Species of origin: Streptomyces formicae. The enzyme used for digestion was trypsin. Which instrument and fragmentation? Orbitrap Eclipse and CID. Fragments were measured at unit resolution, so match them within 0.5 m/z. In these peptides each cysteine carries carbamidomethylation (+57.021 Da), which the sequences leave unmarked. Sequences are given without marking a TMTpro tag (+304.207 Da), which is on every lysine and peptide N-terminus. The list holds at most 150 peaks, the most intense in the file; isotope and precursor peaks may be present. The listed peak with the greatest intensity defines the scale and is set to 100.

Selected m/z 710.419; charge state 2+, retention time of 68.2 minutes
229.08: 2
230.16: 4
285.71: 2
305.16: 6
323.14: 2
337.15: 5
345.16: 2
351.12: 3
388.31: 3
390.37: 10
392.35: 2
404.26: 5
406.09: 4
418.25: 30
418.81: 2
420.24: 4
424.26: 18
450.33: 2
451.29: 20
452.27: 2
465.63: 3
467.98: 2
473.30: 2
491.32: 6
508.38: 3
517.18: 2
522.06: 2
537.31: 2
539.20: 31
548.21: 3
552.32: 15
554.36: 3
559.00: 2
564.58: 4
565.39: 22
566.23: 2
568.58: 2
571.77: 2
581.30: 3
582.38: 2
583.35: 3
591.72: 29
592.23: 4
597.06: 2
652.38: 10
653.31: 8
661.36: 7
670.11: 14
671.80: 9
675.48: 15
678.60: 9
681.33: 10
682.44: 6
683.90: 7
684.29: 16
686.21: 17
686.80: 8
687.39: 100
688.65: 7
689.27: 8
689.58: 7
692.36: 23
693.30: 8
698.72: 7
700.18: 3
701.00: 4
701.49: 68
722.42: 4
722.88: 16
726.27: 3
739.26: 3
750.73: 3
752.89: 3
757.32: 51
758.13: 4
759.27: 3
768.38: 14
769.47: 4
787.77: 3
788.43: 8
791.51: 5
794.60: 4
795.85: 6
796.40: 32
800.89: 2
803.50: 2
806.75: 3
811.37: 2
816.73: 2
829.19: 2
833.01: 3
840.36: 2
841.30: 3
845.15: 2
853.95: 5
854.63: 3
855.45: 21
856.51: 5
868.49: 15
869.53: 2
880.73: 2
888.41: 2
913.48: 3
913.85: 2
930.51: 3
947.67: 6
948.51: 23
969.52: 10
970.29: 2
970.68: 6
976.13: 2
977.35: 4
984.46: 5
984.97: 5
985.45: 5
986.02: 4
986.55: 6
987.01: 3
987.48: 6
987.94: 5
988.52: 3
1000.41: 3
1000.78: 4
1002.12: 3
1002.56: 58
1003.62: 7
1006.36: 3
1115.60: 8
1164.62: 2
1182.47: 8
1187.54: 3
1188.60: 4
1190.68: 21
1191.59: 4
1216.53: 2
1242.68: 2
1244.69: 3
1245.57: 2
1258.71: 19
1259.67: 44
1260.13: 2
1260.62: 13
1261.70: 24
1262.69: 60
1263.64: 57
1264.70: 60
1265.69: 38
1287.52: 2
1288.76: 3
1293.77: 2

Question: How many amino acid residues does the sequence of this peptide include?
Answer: 7 residues long.

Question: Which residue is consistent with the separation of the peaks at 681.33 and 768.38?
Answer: The gap is 87.05, which matches serine (S), residue mass 87.03.

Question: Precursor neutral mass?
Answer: 1418.823 Da, i.e. (m/z − 1.00728) × 2.

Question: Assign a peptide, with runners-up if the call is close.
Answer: LFSSETK - confident

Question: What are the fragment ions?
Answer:
  390.37 a1
  418.25 b1
  451.29 y1
  452.27 y1 13C
  537.31 a2
  552.32 y2
  565.39 b2
  566.23 b2 13C
  652.38 b3
  681.33 y3
  701.49 p-H2O++
  768.38 y4
  769.47 y4 13C
  855.45 y5
  856.51 y5 13C
  868.49 b5
  869.53 b5 13C
  969.52 b6
  1002.56 y6
  1003.62 y6 13C

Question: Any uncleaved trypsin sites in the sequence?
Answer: No, none.

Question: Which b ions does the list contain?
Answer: b1, b2, b3, b5 and b6.

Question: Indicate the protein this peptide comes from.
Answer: Transcription-repair-coupling factor (mfd, A0ABY3WYM8), residues 747 to 753.